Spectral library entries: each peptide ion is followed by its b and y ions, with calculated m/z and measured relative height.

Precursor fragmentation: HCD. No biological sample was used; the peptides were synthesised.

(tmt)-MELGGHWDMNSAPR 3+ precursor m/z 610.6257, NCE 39
175.119 [80] [y1];
272.172 [120] [y2];
343.209 [60] [y3];
361.211 [90] [b1];
427.723 [240] [b6^2];
430.241 [110] [y4];
490.253 [280] [b2];
520.763 [30] [b7^2];
544.284 [160] [y5];
557.248 [30] [y9^2];
578.276 [290] [b8^2];
603.337 [130] [b3];
643.797 [20] [b9^2];
660.359 [320] [b4];
675.324 [420] [y6];
700.818 [20] [b10^2];
717.380 [999] [b5];
735.333 [20] [y13^2];
744.334 [10] [b11^2];
790.351 [500] [y7];
854.439 [140] [b6];
976.431 [400] [y8];
1113.489 [10] [y9];
1170.511 [10] [y10];
1227.532 [20] [y11]

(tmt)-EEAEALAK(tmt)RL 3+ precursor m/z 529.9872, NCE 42
132.102 [20] [y1];
288.203 [90] [y2];
323.234 [30] [y3^2];
358.753 [70] [y4^2];
359.213 [420] [b1];
415.295 [40] [y5^2];
450.813 [440] [y6^2];
488.255 [689] [b2];
550.853 [150] [y8^2];
559.292 [629] [b3];
615.374 [160] [y9^2];
645.461 [30] [y3];
650.879 [280] [b8^2];
688.335 [999] [b4];
759.372 [679] [b5];
829.582 [30] [y5];
872.456 [120] [b6];
900.619 [50] [y6];
943.493 [70] [b7];
1029.662 [30] [y7];
1100.699 [30] [y8]

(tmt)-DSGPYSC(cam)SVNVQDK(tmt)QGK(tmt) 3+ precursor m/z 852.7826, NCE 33
345.197 [187] [b1];
432.229 [125] [b2];
433.297 [125] [y2];
459.810 [999] [y4^2];
489.251 [125] [b3];
517.324 [62] [y5^2];
561.356 [125] [y3];
581.353 [125] [y6^2];
630.887 [125] [y7^2];
687.909 [187] [y8^2];
749.367 [125] [b5];
780.959 [62] [y10^2];
836.399 [62] [b6];
860.974 [62] [y11^2];
904.490 [125] [y12^2];
918.614 [62] [y4];
998.496 [62] [b14^2];
1033.641 [62] [y5];
1034.548 [125] [y14^2];
1062.525 [62] [b15^2];
1083.461 [62] [b8];
1106.575 [125] [y16^2];
1161.699 [62] [y6];
1182.530 [62] [b9]

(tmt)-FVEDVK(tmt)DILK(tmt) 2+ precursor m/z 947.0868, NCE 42
376.276 [809] [y1];
377.239 [749] [b1];
476.307 [320] [b2];
489.360 [290] [y2];
587.402 [220] [y6^2];
602.444 [480] [y3];
605.350 [200] [b3];
646.369 [450] [b7^2];
717.471 [230] [y4];
720.377 [999] [b4];
819.445 [170] [b5];
1074.729 [140] [y5];
1173.797 [130] [y6];
1291.730 [500] [b7]

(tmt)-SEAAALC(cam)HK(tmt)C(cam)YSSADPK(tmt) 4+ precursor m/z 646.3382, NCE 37
237.168 [110] [y2^2];
317.202 [30] [b1];
376.276 [130] [y1];
446.245 [30] [b2];
473.328 [999] [y2];
476.267 [130] [b9^3];
517.282 [60] [b3];
529.611 [150] [b10^3];
535.269 [50] [b8^2];
550.961 [20] [y10^3];
583.965 [90] [b11^3];
588.319 [160] [b4];
604.304 [40] [y11^3];
612.976 [50] [b12^3];
641.999 [50] [y12^3];
659.356 [350] [b5];
665.678 [30] [y13^3];
704.008 [260] [b15^3];
713.897 [50] [b9^2];
746.425 [60] [y5];
757.408 [140] [y9^2];
772.440 [170] [b6];
825.937 [90] [y10^2];
833.457 [60] [y6];
905.953 [60] [y11^2];
932.471 [100] [b7];
996.520 [20] [y7];
997.995 [20] [b14^2];
1055.509 [60] [b15^2]

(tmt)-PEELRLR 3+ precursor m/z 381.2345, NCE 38
175.119 [799] [y1];
222.656 [50] [y3^2];
279.198 [999] [y4^2];
288.203 [340] [y2];
327.223 [30] [b1];
343.719 [150] [y5^2];
408.240 [40] [y6^2];
427.750 [80] [b5^2];
444.304 [110] [y3];
456.266 [529] [b2];
557.388 [30] [y4];
585.308 [320] [b3];
698.392 [20] [b4];
815.473 [30] [y6]

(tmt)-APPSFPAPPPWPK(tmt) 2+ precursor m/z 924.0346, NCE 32
301.207 [290] [b1];
376.276 [40] [y1];
398.260 [50] [b2];
473.328 [599] [y2];
475.787 [120] [y6^2];
559.832 [10] [y8^2];
582.345 [70] [b4];
633.366 [20] [y9^2];
659.408 [30] [y3];
725.408 [20] [y11^2];
729.413 [210] [b5];
756.461 [160] [y4];
773.935 [999] [y12^2];
826.466 [20] [b6];
853.513 [230] [y5];
897.503 [330] [b7];
950.566 [639] [y6];
994.556 [30] [b8];
1021.603 [30] [y7];
1118.656 [130] [y8];
1265.724 [20] [y9];
1352.756 [10] [y10];
1374.741 [60] [b11];
1449.809 [20] [y11];
1546.862 [80] [y12]

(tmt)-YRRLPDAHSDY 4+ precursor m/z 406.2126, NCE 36
182.081 [170] [y1];
235.817 [30] [b3^3];
275.171 [20] [b2^2];
297.108 [40] [y2];
344.205 [749] [b6^3];
353.222 [40] [b3^2];
367.884 [70] [b7^3];
393.234 [20] [b1];
413.570 [90] [b8^3];
442.581 [20] [b9^3];
458.290 [70] [b5^2];
480.923 [30] [b10^3];
515.803 [999] [b6^2];
549.335 [20] [b2];
551.322 [240] [b7^2];
619.851 [30] [b8^2]

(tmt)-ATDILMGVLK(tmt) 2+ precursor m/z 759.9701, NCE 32
301.207 [238] [b1];
376.276 [523] [y1];
402.255 [143] [b2];
489.360 [380] [y2];
517.282 [999] [b3];
588.428 [95] [y3];
630.366 [380] [b4];
645.450 [428] [y4];
743.450 [428] [b5];
776.490 [428] [y5];
874.491 [285] [b6];
889.574 [285] [y6];
931.512 [143] [b7];
1002.658 [333] [y7];
1030.580 [238] [b8];
1117.685 [95] [y8];
1143.665 [143] [b9];
1218.733 [95] [y9]

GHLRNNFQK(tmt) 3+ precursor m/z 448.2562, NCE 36
195.088 [799] [b2];
232.640 [40] [b4^2];
289.662 [100] [b5^2];
308.172 [70] [b3];
346.683 [250] [b6^2];
376.276 [999] [y1];
420.217 [40] [b7^2];
464.273 [60] [b4];
504.334 [490] [y2];
518.298 [260] [y6^2];
574.841 [799] [y7^2];
578.316 [80] [b5];
651.403 [100] [y3];
692.359 [330] [b6];
839.427 [40] [b7];
879.489 [50] [y5]

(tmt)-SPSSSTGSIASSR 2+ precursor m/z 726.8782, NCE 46
175.119 [779] [y1];
262.151 [220] [y2];
317.202 [999] [b1];
349.183 [140] [y3];
414.255 [40] [b2];
420.220 [210] [y4];
501.287 [170] [b3];
533.304 [120] [y5];
588.319 [280] [b4];
620.336 [70] [y6];
675.351 [220] [b5];
677.358 [200] [y7];
776.399 [130] [b6];
778.405 [140] [y8];
833.420 [330] [b7];
865.437 [160] [y9];
920.452 [430] [b8];
952.469 [130] [y10];
1033.536 [60] [b9];
1039.501 [200] [y11];
1136.554 [450] [y12]